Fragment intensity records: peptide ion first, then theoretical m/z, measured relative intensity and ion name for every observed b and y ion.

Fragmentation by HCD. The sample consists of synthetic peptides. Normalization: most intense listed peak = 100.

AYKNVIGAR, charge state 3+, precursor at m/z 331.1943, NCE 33
175.1190	74	y(1)
235.1077	3	b(2)
246.1561	6	y(2)
303.1775	100	y(3)
363.2027	5	b(3)
416.2616	22	y(4)
477.2456	19	b(4)
515.3300	4	y(5)
576.3140	11	b(5)
629.3729	13	y(6)

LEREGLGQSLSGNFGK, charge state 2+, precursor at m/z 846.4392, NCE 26
147.1128	34	y(1)
204.1343	81	y(2)
351.2027	47	y(3)
522.2671	41	y(5)
528.2776	17	b(4)
609.2991	71	y(6)
671.3415	18	b(13)^2
698.3832	45	b(6)
722.3832	34	y(7)
725.3759	100	y(14)^2
809.4152	45	y(8)
883.4632	65	b(8)
970.4952	16	b(9)
994.4952	32	y(10)
1083.5793	74	b(10)
1164.6007	14	y(12)
1170.6113	44	b(11)
1227.6328	14	b(12)
1341.6757	42	b(13)
1488.7441	19	b(14)

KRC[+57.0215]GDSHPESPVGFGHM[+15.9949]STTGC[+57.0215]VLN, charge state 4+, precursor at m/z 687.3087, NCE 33
133.0608	100	y(1)
246.1448	27	y(2)
281.1293	5	b(7)^3
421.1903	20	b(7)^2
534.2380	18	b(9)^2
577.7540	15	b(10)^2
583.6022	3	b(16)^3
617.2824	18	b(5)
626.2804	3	b(11)^2
632.6140	9	b(17)^3
661.6247	5	b(18)^3
670.2921	7	y(12)^2
675.8146	10	b(12)^2
695.3073	9	b(19)^3
704.3145	8	b(6)
704.3253	8	b(13)^2
728.9898	4	b(20)^3
747.9970	9	b(21)^3
748.3370	16	y(14)^2
777.8596	8	b(14)^2
801.3405	12	b(22)^3
806.3702	4	b(15)^2
834.3633	4	b(23)^3
841.3734	19	b(7)
874.8997	6	b(16)^2
1201.5072	3	b(22)^2

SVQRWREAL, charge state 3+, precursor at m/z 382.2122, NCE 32
132.1019	17	y(1)
187.1077	8	b(2)
203.1390	4	y(2)
407.2275	11	b(6)^2
415.7352	7	y(6)^2
471.7488	26	b(7)^2
479.7645	100	y(7)^2
488.2827	6	y(4)
507.2674	2	b(8)^2
529.2987	34	y(8)^2
674.3621	19	y(5)
813.4478	5	b(6)
942.4904	2	b(7)

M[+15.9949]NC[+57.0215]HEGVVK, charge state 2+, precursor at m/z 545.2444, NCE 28
147.1128	100	y(1)
246.1812	54	y(2)
262.0856	18	b(2)
668.3726	22	y(6)
828.4033	26	y(7)
844.3076	83	b(7)
943.3760	71	b(8)

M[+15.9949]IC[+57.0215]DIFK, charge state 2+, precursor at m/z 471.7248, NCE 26
147.1128	29	y(1)
261.1267	15	b(2)
294.1812	29	y(2)
341.6651	4	y(5)^2
398.2071	1	y(6)^2
407.2653	14	y(3)
421.1574	5	b(3)
522.2922	14	y(4)
536.1843	10	b(4)
649.2684	4	b(5)
682.3229	100	y(5)
795.4069	16	y(6)

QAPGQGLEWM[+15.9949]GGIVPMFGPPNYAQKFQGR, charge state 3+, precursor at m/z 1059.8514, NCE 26
175.1190	5	y(1)
200.1030	11	b(2)
232.1404	5	y(2)
354.1772	4	b(4)
360.1990	3	y(3)
507.2674	11	y(4)
604.8122	4	y(10)^2
635.3624	5	y(5)
653.3386	68	y(11)^2
681.8493	34	y(12)^2
755.3835	17	y(13)^2
781.3839	4	b(8)
820.9037	4	y(14)^2
834.4581	9	y(7)
869.4301	100	y(15)^2
918.9644	18	y(16)^2
967.4632	6	b(9)
1004.0171	8	y(18)^2
1032.5278	24	y(19)^2
1106.0455	10	y(20)^2
1111.5643	4	y(9)
1199.0852	16	y(21)^2
1208.6171	12	y(10)
1263.6064	13	y(22)^2
1305.6698	16	y(11)
1341.6256	5	b(13)
1348.6593	11	y(24)^2
1362.6913	17	y(12)
1409.6776	6	b(26)^2
1440.6940	7	b(14)
1489.7256	14	y(27)^2
1509.7598	8	y(13)
1737.8530	25	y(15)

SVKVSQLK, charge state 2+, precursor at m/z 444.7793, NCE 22
147.1128	20	y(1)
187.1077	22	b(2)
260.1969	9	y(2)
351.7291	100	y(6)^2
401.2633	8	y(7)^2
414.2711	11	b(4)
475.2875	22	y(4)
574.3559	40	y(5)
629.3617	8	b(6)
702.4509	64	y(6)
742.4457	10	b(7)

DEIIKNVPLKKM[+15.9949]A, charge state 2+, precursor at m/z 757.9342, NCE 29
237.0903	27	y(2)
245.0768	71	b(2)
358.1609	100	b(3)
365.1853	41	y(3)
471.2449	24	b(4)
493.2803	19	y(4)
522.8154	19	y(9)^2
579.3574	20	y(10)^2
599.3399	5	b(5)
606.3643	3	y(5)
635.8994	14	y(11)^2
639.8926	35	b(11)^2
700.4207	11	y(12)^2
703.4171	78	y(6)
713.4103	39	b(12)^2
802.4855	14	y(7)
812.4512	39	b(7)
909.5040	2	b(8)
916.5284	27	y(8)
1022.5881	9	b(9)
1044.6234	26	y(9)
1150.6830	9	b(10)
1157.7075	10	y(10)
1278.7780	7	b(11)

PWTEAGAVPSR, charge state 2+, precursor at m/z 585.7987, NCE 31
175.1190	8	y(1)
262.1510	1	y(2)
284.1393	45	b(2)
359.2037	21	y(3)
385.1870	10	b(3)
458.2722	7	y(4)
514.2296	5	b(4)
529.3093	6	y(5)
537.2723	2	y(10)^2
586.3307	52	y(6)
642.2882	1	b(6)
657.3679	39	y(7)
713.3253	2	b(7)
786.4105	31	y(8)
812.3937	2	b(8)
887.4581	100	y(9)
1073.5375	18	y(10)

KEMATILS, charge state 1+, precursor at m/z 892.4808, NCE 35
219.1339	13	y(2)
258.1448	64	b(2)
389.1853	55	b(3)
460.2224	65	b(4)
561.2701	73	b(5)
674.3542	100	b(6)
787.4382	42	b(7)

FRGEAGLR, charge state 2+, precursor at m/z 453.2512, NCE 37
175.1190	70	y(1)
281.1426	1	b(5)^2
288.2030	2	y(2)
304.1768	13	b(2)
309.6534	1	b(6)^2
345.2245	7	y(3)
361.1983	2	b(3)
379.7170	12	y(7)^2
416.2616	41	y(4)
490.2408	17	b(4)
545.3042	9	y(5)
561.2780	8	b(5)
602.3256	100	y(6)
618.2994	74	b(6)
731.3835	15	b(7)

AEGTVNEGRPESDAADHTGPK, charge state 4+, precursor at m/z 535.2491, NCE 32
147.1128	3	y(1)
201.0870	31	b(2)
244.1656	2	y(2)
258.1085	3	b(3)
301.1870	8	y(3)
398.7010	2	y(8)^2
402.2347	10	y(4)
479.8954	6	y(14)^3
522.9096	2	y(15)^3
539.2936	12	y(5)
560.9240	12	y(16)^3
593.9467	9	y(17)^3
654.3206	11	y(6)
719.3395	41	y(14)^2
725.3577	10	y(7)
783.8608	32	y(15)^2
796.3948	7	y(8)
840.8823	100	y(16)^2
890.4164	27	y(17)^2
911.4218	2	y(9)